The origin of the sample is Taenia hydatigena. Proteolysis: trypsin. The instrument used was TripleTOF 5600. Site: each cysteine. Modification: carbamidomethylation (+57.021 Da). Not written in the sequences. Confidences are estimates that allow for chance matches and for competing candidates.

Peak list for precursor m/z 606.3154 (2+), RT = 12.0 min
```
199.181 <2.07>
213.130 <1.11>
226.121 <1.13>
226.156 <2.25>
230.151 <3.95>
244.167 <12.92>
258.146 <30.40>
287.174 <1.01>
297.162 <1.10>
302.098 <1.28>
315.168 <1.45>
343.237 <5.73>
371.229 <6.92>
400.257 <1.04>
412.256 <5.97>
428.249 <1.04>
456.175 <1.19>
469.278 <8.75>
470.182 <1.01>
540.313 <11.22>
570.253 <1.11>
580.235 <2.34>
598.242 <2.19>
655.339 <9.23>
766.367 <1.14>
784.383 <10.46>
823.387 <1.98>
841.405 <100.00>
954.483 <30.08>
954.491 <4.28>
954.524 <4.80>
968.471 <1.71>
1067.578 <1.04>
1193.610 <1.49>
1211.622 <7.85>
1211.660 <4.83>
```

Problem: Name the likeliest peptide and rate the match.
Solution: SGLIGEDAGPAPK 99%

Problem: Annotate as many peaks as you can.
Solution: 244.167 y2; 412.256 y4; 469.278 y5; 540.313 y6; 655.339 y7; 784.383 y8; 841.405 y9; 954.491 y10; 1067.578 y11; 258.146 b3; 371.229 b4; 428.249 b5; 968.471 b11; 226.156 y2-H2O; 766.367 y8-H2O; 823.387 y9-H2O; 230.151 a3; 343.237 a4; 400.257 a5; 1211.622 prec; 226.121 int AGP; 302.098 int GED

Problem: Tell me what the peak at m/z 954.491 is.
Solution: The m/z 954.491 peak is y10, meaning the last 10 residues (IGEDAGPAPK), charge 1+.

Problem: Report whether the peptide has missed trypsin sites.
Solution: No site was missed.

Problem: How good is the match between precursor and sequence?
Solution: The calculated m/z comes out at 606.3170, for an error of -2.6 ppm.

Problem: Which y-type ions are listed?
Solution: y2, y4, y5, y6, y7, y8, y9, y10 and y11.